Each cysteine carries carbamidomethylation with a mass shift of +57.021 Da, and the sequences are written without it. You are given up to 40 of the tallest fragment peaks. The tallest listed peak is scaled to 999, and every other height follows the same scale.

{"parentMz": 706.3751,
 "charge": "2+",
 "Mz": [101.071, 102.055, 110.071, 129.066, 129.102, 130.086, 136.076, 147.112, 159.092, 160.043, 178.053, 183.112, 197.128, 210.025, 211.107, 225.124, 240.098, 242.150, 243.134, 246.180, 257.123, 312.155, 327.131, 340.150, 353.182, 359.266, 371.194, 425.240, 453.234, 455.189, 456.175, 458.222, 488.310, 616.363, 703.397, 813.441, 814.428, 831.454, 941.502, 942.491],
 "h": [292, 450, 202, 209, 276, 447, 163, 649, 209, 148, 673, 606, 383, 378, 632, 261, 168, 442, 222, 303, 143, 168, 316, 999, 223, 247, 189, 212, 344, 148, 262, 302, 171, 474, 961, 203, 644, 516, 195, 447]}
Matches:
* EVQ[-17.0265]LQQSGAELVK - fair
Measured neutral mass: 1410.736 Da
Peak assignments: imm. Q 101.071; a1+ 102.055; internal-GA 129.066; y1-H2O+ 129.102; y1-NH3+ 130.086; y1+ 147.112; internal-Q[-17.0265]L-CO 197.128; b2-H2O+ 211.107; internal-Q[-17.0265]L 225.124; internal-LQ 242.150; internal-EL 243.134; y2+ 246.180; internal-QQ 257.123; a3+ 312.155; b3+ 340.150; internal-Q[-17.0265]LQ 353.182; y3+ 359.266; internal-GAEL 371.194; a4+ 425.240; b4+ 453.234; y4+ 488.310; y6+ 616.363; y7+ 703.397; y8-H2O+ 813.441; y8-NH3+ 814.428; y8+ 831.454; y9-H2O+ 941.502; y9-NH3+ 942.491

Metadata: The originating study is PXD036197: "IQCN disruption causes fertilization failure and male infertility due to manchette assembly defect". The sample analysed here came from Mus musculus. Conditions of this sample: strain: C57BL/6J; material: testis; time: 8 weeks of age; extract: calmodulin immunoprecipitation eluate. Digestion: trypsin. Data acquired on Q Exactive HF. Where isotope peaks gave a fragment's charge, it was converted to its singly charged m/z.